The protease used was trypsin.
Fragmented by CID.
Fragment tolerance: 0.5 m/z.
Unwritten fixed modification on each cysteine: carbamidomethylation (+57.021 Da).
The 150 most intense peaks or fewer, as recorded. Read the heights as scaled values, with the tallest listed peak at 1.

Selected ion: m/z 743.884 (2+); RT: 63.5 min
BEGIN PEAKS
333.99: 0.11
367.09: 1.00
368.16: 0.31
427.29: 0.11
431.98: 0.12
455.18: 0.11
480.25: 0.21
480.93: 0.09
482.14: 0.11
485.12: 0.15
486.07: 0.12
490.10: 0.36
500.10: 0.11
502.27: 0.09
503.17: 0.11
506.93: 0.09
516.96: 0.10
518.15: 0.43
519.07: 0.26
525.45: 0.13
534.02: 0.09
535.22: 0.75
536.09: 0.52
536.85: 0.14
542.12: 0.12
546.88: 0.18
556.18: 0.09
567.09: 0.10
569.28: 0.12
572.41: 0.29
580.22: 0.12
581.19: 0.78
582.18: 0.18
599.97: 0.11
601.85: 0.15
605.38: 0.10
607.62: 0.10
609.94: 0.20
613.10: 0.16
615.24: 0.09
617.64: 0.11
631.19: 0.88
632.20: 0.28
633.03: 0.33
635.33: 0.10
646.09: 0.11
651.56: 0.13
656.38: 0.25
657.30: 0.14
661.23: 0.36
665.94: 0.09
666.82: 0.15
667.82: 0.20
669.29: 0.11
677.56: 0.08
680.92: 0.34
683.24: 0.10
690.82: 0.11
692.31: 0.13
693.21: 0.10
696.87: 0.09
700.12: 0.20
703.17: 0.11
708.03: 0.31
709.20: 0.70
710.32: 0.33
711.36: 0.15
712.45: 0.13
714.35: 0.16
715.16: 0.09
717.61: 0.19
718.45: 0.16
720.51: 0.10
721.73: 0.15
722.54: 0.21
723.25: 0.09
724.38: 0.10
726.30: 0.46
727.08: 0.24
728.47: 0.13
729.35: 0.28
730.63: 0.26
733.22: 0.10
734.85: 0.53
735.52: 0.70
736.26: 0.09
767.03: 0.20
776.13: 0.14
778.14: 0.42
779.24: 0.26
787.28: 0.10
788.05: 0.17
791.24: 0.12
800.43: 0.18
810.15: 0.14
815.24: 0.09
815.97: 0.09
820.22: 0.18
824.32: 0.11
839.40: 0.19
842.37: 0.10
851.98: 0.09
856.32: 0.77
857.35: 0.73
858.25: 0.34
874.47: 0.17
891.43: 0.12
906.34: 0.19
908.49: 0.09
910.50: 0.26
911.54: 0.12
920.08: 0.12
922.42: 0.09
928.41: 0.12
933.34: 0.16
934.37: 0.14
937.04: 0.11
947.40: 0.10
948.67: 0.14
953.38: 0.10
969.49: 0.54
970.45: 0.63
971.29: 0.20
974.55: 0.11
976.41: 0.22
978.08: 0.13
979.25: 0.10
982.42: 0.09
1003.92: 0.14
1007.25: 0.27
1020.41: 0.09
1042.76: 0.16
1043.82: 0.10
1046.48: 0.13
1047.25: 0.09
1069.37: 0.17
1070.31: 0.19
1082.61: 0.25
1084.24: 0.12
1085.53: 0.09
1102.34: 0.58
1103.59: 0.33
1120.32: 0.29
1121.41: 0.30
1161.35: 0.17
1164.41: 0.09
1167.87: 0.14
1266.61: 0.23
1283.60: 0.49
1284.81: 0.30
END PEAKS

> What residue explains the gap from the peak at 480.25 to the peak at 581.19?
The two peaks differ by 100.94; this matches threonine (T), residue mass 101.05.

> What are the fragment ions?
y3 367.09
b6 631.19
y5 581.19
y7 856.32
y6 709.20
y8 969.49
p-18^2 734.85
b11 1283.60
b5 518.15
b7 778.14
a5 490.10
y6 13C 710.32
y3 13C 368.16
b6 13C 632.20
b7 13C 779.24
y4 480.25
b8 906.34
y5 13C 582.18
b5-18 500.10

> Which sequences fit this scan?
AGM(ox)ELLFQTIYGK
Confidence in the match: near certain

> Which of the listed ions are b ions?
b5, b6, b7, b8 and b11.

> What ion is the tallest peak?
The ion at m/z 367.09 is y3, corresponding to the last 3 residues (YGK), charge 1+.

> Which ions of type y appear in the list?
y3, y4, y5, y6, y7 and y8.